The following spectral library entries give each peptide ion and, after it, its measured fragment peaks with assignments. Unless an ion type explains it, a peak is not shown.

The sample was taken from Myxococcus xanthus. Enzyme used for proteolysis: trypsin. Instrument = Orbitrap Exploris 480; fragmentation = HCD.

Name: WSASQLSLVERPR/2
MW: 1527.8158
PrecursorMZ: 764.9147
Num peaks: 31
256.108 10 b2-H2O
272.171 36 y2
274.118 12 b2
327.145 21 b3-H2O
411.244 8 y3-NH3
428.272 41 y3
485.291 7 y8^2
540.290 12 y4-NH3
549.322 9 y9^2
592.843 13 y10^2
628.358 24 y11^2
639.356 12 y5-NH3
656.391 6 y5
671.869 18 y12^2
673.325 6 b6
752.440 7 y6-NH3
755.910 76 prec-H2O^2
756.405 100 prec-NH3^2
769.459 10 y6
839.473 30 y7-NH3
856.501 19 y7
952.559 18 y8-NH3
969.575 16 y8
1080.624 8 y9-NH3
1101.558 6 b10
1167.638 12 y10-NH3
1184.673 11 y10
1238.694 12 y11-NH3
1255.717 6 y11
1257.653 17 b11
1325.722 9 y12-NH3
Confidence: very strong, 99%